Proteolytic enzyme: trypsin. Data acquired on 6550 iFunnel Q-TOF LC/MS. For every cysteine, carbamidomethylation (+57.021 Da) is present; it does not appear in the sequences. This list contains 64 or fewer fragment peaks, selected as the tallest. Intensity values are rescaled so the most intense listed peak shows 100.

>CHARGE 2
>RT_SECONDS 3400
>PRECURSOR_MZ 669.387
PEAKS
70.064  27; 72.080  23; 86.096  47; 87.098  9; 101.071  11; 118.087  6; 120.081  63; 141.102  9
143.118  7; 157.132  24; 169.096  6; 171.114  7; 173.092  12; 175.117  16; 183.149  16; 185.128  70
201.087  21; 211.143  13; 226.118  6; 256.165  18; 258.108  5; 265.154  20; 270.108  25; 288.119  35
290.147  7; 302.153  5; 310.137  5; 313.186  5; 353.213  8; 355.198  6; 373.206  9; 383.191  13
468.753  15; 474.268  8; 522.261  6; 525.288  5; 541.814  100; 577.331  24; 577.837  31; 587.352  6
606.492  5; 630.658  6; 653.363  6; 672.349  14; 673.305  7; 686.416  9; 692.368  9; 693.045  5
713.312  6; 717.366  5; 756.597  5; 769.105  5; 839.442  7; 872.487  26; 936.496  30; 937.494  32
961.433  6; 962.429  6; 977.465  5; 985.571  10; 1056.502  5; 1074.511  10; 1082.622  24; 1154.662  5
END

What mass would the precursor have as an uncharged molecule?
1336.759 Da = 2 × (m/z − 1.00728).

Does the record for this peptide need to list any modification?
No reportable modification.

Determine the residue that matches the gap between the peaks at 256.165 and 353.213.
The observed gap, 97.048, agrees with the residue mass of proline (P), 97.053.

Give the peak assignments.
y1 at 175.117, y2 at 290.147, y4 at 474.268, y5 at 587.352, y6 at 686.416, y8 at 872.487, y9 at 985.571, y10 at 1082.622, y10(2+) at 541.814, y11(2+) at 577.331, b2 at 185.128, b3 at 256.165, b4 at 353.213, a2 at 157.132, AP-CO internal at 141.102, LG-CO internal at 143.118, AP internal at 169.096, LG internal at 171.114, PL-CO internal at 183.149, PL internal at 211.143, imm. P at 70.064, imm. V at 72.080, imm. L/I at 86.096, imm. L/I 13C at 87.098, y11(2+) 13C at 577.837

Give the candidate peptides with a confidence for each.
ALAPLGEVIALDR
Estimated confidence: near certain

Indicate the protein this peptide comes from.
dTDP-4-dehydrorhamnose reductase (rfbD, A0ABR6V7H5), residues 19 to 31.